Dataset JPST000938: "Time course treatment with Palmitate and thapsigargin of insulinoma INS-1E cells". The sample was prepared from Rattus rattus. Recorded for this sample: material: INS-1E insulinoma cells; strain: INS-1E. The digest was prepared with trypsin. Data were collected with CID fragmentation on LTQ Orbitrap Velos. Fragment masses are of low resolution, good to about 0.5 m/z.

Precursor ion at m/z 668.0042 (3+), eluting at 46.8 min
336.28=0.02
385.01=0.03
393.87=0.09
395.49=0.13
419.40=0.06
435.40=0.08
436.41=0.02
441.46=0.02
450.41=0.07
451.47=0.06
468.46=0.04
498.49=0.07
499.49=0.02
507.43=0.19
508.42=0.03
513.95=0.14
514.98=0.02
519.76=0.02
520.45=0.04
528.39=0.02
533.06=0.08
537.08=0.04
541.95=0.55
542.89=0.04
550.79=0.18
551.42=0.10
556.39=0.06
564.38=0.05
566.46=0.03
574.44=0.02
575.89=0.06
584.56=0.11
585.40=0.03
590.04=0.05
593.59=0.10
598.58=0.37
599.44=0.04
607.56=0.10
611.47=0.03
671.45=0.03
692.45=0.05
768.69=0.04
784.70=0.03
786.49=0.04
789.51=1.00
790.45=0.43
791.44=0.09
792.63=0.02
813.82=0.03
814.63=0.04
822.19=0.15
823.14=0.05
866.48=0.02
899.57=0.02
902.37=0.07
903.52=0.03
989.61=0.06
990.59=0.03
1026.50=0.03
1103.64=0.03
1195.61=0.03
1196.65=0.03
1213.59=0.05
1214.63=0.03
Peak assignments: b3++ = 336.28, b4++ = 393.87, y6++ = 395.49, b1 = 419.40, y3 = 435.40, y3 iso1 = 436.41, b6++ = 507.43, a2 = 528.39, b7-H2O++ = 541.95, b7++ = 550.79, b2 = 556.39, y4 = 564.38, b8-H2O++ = 598.58, b8++ = 607.56, b3 = 671.45, y5 = 692.45, b4 = 786.49, y6 = 789.51, y6 iso1 = 790.45, b5 = 899.57, y8 = 989.61, y8 iso1 = 990.59, y9 = 1103.64
Best match: [iTRAQ8plex]-NHN[Deamidated]DLNSLPQEPYR
Probability: 90%
Also possible: [iTRAQ8plex]-N[Deamidated]HNDLNSLPQEPYR (confidence 5%)
The doubt is over which residue is modified.
Modifications: an iTRAQ 8-plex tag on the N-terminus and deamidation on N3
Elemental formula: C79[13C]7H132N25[15N]O29
Bond coverage: 11 of 13
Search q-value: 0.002
Precursor neutral mass: 2000.991 Da